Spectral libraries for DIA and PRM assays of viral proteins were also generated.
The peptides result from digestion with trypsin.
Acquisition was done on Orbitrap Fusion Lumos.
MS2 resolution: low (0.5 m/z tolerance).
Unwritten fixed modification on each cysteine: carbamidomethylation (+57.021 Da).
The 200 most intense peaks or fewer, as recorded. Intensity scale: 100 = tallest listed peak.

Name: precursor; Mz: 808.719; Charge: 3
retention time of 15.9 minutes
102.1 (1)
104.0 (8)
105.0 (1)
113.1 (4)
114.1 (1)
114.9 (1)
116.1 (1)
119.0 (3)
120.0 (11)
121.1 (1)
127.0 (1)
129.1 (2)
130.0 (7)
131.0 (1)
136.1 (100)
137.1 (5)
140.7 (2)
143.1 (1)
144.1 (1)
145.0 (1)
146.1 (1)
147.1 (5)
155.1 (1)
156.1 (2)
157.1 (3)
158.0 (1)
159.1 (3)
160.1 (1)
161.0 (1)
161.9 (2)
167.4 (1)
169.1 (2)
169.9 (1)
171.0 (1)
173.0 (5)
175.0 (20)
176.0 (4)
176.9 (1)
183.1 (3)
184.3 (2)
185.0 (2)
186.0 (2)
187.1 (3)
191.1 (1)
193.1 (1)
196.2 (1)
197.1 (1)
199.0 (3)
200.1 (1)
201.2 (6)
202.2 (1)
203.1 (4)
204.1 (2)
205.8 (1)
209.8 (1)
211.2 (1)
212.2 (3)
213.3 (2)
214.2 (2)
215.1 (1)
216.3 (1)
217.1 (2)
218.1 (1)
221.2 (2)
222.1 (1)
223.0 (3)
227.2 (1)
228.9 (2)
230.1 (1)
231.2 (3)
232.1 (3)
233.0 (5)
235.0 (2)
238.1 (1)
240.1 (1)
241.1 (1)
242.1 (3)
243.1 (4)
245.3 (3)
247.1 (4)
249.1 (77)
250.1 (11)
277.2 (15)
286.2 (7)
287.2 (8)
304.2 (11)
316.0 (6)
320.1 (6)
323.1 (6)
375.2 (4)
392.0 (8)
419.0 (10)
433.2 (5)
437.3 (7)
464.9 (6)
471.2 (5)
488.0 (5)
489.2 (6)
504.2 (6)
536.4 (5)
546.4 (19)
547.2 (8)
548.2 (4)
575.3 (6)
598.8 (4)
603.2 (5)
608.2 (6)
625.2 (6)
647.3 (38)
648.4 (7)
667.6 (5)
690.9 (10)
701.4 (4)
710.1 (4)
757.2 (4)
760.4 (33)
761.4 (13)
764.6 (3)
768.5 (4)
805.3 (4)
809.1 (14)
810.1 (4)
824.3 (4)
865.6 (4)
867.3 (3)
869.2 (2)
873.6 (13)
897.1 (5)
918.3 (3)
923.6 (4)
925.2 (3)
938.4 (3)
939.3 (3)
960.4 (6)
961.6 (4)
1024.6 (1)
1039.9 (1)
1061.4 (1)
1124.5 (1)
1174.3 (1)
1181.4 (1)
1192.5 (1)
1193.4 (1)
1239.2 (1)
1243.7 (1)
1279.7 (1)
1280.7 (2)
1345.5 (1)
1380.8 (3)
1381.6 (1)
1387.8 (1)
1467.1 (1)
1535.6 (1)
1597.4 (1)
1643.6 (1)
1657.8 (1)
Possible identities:
1. YLDGMDSDFTSMTSLLTGSVKR: very high, 99%
Explained intensity: 54%
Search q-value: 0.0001
Precursor neutral mass: 2423.135 Da
Order not fixed by the main ion series: Y1-L2, G4-D6, S7-D8, T10-T13, S19-K21
Assigned peaks:
104.0: M immonium
120.0: F immonium
136.1: Y immonium
157.1: y1-H2O
175.0: y1
249.1: a2
277.2: b2
286.2: y2-NH3
392.0: b3
471.2: y4-H2O
489.2: y4
546.4: y5
547.2: y5 isotope
647.3: y6
648.4: y6 isotope
690.9: y13 2+
760.4: y7
761.4: y7 isotope
764.6: y14 2+
865.6: y16 2+
873.6: y8
960.4: y9
961.6: y9 isotope
1380.8: y13